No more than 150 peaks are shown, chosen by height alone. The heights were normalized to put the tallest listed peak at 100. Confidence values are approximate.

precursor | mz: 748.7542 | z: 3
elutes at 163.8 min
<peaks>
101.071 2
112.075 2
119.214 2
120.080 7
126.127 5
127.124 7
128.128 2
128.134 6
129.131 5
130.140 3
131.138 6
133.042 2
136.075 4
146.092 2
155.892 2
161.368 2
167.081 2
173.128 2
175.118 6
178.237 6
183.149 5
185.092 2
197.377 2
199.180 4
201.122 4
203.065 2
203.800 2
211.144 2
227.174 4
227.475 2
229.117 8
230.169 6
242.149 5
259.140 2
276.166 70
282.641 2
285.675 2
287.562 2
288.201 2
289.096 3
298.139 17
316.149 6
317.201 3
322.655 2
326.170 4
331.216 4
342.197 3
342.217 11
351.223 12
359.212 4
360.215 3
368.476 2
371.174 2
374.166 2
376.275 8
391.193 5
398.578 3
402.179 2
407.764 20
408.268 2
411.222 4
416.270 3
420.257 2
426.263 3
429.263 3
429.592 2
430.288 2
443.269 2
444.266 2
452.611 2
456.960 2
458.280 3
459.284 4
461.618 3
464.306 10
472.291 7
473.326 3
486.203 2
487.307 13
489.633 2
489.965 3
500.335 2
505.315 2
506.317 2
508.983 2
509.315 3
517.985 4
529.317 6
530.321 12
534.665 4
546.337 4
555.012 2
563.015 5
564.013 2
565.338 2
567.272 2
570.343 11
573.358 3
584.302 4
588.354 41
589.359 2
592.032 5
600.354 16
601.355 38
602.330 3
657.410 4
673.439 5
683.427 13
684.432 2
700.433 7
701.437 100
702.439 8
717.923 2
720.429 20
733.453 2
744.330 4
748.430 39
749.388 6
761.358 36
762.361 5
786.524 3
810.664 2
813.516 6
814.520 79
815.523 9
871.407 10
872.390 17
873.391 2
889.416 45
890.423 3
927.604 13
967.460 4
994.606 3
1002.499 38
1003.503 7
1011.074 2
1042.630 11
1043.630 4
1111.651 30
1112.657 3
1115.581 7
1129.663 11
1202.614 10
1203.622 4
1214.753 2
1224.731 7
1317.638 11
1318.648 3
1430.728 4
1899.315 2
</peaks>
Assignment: (tmt)-SVATLILDSLIQC(cam)PIDTR - 0.99
Formula: C95[13C]4H171N24[15N]O31S
Matched intensity: 67%
Bonds covered: 15 of 17
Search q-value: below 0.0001
Source protein: Actin related protein 10 (ACTR10, A0ABI7XXD6)
Location: 279-296
Measured neutral mass: 2243.241 Da
Stretches of unproven order: C13-I15
Peaks accounted for: 101.071 -> immonium Q, 126.127 -> reporter ion, 127.124 -> reporter ion, 128.128 -> reporter ion, 128.134 -> reporter ion, 129.131 -> reporter ion, 130.140 -> reporter ion, 131.138 -> reporter ion, 133.042 -> immonium C(cam), 173.128 -> int(SL-CO), 175.118 -> y1, 183.149 -> int(PI-CO), 199.180 -> int(LI-CO), 201.122 -> int(SL), 203.065 -> int(DS), 211.144 -> int(PI), 227.174 -> int(LI), 229.117 -> int(LD), 230.169 -> whole tag, 242.149 -> int(IQ), 259.140 -> y2-NH3, 276.166 -> y2, 289.096 -> int(QC(cam)), 298.139 -> int(LDS-H2O), 316.149 -> int(LDS), 317.201 -> b1, 326.170 -> int(PID), 371.174 -> int(C(cam)PI), 374.166 -> y3-NH3, 391.193 -> y3, 402.179 -> int(IQC(cam)), 416.270 -> b2, 486.203 -> int(C(cam)PID), 487.307 -> b3, 570.343 -> b4-H2O, 584.302 -> y5-NH3, 588.354 -> b4, 589.359 -> b4 M+1, 673.439 -> a5, 683.427 -> b5-H2O, 684.432 -> b5-H2O M+1, 701.437 -> b5, 702.439 -> b5 M+1, 744.330 -> y6-NH3, 761.358 -> y6, 762.361 -> y6 M+1, 786.524 -> a6, 814.520 -> b6, 815.523 -> b6 M+1, 871.407 -> y7-H2O, 872.390 -> y7-NH3, 873.391 -> y7-NH3 M+1, 889.416 -> y7, 890.423 -> y7 M+1, 927.604 -> b7, 1002.499 -> y8, 1003.503 -> y8 M+1, 1042.630 -> b8, 1043.630 -> b8 M+1, 1111.651 -> b9-H2O, 1112.657 -> b9-H2O M+1, 1115.581 -> y9, 1129.663 -> b9, 1202.614 -> y10, 1203.622 -> y10 M+1, 1224.731 -> b10-H2O, 1317.638 -> y11, 1318.648 -> y11 M+1, 1430.728 -> y12

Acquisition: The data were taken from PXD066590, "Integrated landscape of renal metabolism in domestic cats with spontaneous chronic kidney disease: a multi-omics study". Sample origin: Felis catus. The sample: material: kidney cortex. The digesting enzyme was trypsin. Measurements were performed with Orbitrap Fusion Lumos as the instrument.